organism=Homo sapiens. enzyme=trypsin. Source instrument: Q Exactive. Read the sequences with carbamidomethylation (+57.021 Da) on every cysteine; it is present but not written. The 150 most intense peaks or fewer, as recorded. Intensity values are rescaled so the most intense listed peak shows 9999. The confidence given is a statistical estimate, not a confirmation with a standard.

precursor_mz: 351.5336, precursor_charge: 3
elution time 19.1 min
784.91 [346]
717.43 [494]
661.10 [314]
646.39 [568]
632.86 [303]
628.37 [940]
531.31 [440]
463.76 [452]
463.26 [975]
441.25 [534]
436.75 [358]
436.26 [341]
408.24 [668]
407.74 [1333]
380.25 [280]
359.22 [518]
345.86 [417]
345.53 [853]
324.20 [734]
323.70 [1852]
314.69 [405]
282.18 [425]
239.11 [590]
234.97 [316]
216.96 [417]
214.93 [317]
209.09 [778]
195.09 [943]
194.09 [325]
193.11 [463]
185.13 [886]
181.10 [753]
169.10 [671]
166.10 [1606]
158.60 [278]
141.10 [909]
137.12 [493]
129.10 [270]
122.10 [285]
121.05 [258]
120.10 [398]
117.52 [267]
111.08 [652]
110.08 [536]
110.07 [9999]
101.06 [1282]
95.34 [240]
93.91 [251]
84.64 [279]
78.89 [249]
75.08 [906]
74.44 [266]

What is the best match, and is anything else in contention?
HTPAPTR[Label:13C(6)15N(4)]PR[Label:13C(6)15N(4)]
Reliability: almost certain

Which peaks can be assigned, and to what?
110.07,immonium H
111.08,immonium H isotope
141.10,PA-CO internal
169.10,PA internal
185.13,y(1)+
239.11,b(2)+
282.18,y(2)+
323.70,y(5)++
324.20,y(5)++ isotope
345.53,parent-H2O+++
345.86,parent-H2O+++ isotope
359.22,y(6)++
407.74,y(7)++
408.24,y(7)++ isotope
436.26,APTR[Label:13C(6)15N(4)] internal
646.39,y(5)+
717.43,y(6)+

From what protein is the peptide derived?
UPF0561 protein C2orf68 (C2orf68, Q2NKX9), residues 55 to 63.

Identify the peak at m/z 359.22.
Peak at m/z 359.22, assigned y(6)++: the last 6 residues (APTRPR), charge 2+.

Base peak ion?
Peak m/z 110.07 -> immonium H: the immonium ion of histidine.